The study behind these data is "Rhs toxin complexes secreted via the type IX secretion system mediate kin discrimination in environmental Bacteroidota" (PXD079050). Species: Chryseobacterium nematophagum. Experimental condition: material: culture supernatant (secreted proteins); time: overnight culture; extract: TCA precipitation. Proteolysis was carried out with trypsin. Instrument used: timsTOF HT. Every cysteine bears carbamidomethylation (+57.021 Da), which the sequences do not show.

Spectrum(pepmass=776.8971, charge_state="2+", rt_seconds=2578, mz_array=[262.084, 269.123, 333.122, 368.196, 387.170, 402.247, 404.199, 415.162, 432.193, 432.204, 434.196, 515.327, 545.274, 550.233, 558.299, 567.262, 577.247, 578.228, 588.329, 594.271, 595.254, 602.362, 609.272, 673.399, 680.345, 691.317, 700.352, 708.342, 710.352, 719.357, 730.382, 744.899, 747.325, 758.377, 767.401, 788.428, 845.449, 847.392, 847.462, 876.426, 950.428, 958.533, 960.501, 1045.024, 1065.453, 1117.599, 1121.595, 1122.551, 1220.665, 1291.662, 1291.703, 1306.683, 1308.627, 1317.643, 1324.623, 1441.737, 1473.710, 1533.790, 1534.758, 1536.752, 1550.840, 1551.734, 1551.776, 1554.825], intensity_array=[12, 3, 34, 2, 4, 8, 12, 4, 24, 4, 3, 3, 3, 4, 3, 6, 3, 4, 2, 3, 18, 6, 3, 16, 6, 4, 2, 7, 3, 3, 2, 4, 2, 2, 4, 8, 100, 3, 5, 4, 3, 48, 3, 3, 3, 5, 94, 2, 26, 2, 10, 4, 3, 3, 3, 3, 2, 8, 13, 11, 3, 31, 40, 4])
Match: M[Oxidation]NAVYLGDASLGLGR
Match probability: 99%
Mods: oxidation on M1
Calculated monoisotopic mass: 1551.7715 Da
Error: +5.2 ppm
Observed mass: 1551.780 Da
Peak annotations:
402.247  y4
515.327  y5
602.362  y6
673.399  y7
788.428  y8
845.449  y9
958.533  y10
1121.595  y11
1220.665  y12
1291.703  y13
262.084  b2
333.122  b3
432.193  b4
595.254  b5
708.342  b6
269.123  b3-CH4SO
368.196  b4-CH4SO
415.162  b4-NH3
577.247  b5-H2O
578.228  b5-NH3
691.317  b6-NH3
404.199  a4
567.262  a5
680.345  a6
744.899  p-CH4SO 2+